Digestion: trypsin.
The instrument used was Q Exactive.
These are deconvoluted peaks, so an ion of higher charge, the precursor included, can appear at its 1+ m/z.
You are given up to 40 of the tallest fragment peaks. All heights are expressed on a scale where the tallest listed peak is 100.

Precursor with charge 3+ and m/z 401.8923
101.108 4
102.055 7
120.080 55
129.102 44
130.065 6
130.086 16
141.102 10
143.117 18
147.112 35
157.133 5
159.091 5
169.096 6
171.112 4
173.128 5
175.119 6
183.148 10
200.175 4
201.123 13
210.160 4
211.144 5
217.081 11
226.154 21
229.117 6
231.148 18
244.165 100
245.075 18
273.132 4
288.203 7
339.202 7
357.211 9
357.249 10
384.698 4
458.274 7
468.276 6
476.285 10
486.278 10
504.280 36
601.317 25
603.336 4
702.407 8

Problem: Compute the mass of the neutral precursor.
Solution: 1202.655 Da, which is the difference m/z − 1.00728 multiplied by 3.

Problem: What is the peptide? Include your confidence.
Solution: KVEFVDELPK
How sure: confident, 99%

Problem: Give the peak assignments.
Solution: 244.165 [y2], 120.080 [Imm-F], 129.102 [y1-H2O], 504.280 [b4], 147.112 [y1], 601.317 [y5], 226.154 [y2-H2O], 245.075 [DE internal], 130.086 [y1-NH3], 201.123 [VE-CO internal], 217.081 [DE-CO internal], 476.285 [a4], 357.249 [y3], 357.211 [b3], 102.055 [Imm-E], 339.202 [b3-H2O], 468.276 [y4-H2O], 229.117 [VE internal], 211.144 [b2-NH3], 101.108 [a1], 200.175 [a2], 210.160 [b2-H2O]

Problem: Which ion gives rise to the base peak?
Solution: m/z 244.165: y2, the last 2 residues (PK), charge 1+.

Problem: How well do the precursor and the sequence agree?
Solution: The deviation from the calculated m/z of 401.8922 is +0.3 ppm.

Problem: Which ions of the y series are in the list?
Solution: y1, y2, y3 and y5.